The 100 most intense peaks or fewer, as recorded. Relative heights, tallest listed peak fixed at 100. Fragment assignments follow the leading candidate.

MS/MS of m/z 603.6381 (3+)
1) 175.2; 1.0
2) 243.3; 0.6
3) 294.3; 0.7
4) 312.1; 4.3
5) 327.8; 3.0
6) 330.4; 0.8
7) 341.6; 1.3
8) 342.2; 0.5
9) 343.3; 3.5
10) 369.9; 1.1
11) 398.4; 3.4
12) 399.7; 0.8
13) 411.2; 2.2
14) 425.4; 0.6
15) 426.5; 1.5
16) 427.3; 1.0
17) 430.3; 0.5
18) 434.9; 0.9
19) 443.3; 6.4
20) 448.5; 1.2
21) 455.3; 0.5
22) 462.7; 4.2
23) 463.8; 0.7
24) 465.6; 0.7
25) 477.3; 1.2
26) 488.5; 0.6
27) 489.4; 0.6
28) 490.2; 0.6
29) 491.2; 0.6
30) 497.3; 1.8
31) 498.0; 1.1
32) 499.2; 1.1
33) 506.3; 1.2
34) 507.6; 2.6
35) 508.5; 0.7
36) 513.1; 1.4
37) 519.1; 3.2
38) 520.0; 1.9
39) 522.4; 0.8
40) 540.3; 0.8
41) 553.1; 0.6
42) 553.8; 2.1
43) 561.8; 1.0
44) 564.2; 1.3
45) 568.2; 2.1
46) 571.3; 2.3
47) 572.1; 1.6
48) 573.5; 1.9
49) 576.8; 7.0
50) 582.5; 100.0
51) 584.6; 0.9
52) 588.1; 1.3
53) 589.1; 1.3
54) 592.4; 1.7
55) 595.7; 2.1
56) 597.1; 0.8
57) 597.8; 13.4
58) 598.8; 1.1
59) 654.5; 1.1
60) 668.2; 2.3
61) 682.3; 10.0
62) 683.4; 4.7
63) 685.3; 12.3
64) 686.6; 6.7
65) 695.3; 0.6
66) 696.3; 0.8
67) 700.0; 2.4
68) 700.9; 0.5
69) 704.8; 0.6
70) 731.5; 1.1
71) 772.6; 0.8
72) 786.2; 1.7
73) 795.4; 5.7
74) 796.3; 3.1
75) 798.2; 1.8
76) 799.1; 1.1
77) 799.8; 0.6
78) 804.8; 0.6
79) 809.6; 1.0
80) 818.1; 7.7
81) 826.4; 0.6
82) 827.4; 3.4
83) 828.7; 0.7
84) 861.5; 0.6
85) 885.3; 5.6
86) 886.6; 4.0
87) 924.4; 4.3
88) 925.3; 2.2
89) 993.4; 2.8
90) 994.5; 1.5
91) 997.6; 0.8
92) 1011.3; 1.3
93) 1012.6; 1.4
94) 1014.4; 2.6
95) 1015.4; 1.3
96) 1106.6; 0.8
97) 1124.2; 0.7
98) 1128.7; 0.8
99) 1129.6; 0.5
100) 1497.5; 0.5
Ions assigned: 312.1 -> y2 | 411.2 -> y3 | 571.3 -> y4 | 685.3 -> y5 | 343.3 -> y5^2 | 885.3 -> y7 | 443.3 -> y7^2 | 1014.4 -> y8 | 507.6 -> y8^2 | 519.1 -> b3 | 682.3 -> b4 | 795.4 -> b5 | 924.4 -> b6 | 462.7 -> b6^2 | 700.0 -> b10^2 | 818.1 -> b12^2 | 668.2 -> y5-NH3 | 993.4 -> b7-H2O | 553.8 -> b8-H2O^2 | 597.8 -> precursor-H2O^3 | 683.4 -> b4+i | 796.3 -> b5+i | 925.3 -> b6+i | 994.5 -> b7-H2O+i | 1015.4 -> y8+i
Suggested sequence: (tmt)-AM(ox)AYLESINC(cam)VHR 0.99
Molecular formula: C74[13C]4H126N21[15N]O23S2; Matched intensity: 37%; Backbone bonds with an ion: 9 of 12; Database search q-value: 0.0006; Observed mass: 1807.892 Da; Order not fixed by the main ion series: A1-A3, S7-I8

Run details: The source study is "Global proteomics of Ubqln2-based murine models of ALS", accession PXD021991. Organisms in this study: Homo sapiens and Mus musculus. Experimental condition: material: hippocampus; tmt channels: Ubqln2 knockout and wild type littermates mixed; method: TMT10-plex SPS-MS3, Orbitrap Fusion; fraction: 2. Proteolysis was carried out with trypsin. Precursor fragmentation: CID. The fragment scans are low resolution (about ±0.5 m/z).